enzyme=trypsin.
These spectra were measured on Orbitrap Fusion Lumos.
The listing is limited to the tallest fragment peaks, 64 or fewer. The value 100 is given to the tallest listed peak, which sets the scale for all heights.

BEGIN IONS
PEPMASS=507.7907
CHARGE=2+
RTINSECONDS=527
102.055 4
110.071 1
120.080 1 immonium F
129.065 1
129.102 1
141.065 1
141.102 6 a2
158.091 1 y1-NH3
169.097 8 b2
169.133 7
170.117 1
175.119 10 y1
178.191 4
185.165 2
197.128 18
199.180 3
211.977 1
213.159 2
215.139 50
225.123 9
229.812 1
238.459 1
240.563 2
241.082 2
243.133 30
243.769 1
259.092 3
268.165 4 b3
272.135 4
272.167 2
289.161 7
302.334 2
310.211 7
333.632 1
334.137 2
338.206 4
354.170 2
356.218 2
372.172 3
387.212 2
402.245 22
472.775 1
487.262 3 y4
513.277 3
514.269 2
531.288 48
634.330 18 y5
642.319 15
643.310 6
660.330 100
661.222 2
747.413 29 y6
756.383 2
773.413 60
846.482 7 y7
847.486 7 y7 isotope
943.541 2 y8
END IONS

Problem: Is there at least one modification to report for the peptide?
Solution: None.

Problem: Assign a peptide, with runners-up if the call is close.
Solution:
1) APVLFQSPR (0.99)
Looks chimeric with: ELIEELNR, charge 2, m/z 508.27; its peaks: b2 243.13, y2 289.16, b3 356.22, y3 402.25, y4 531.29, y5 660.33, y6 773.41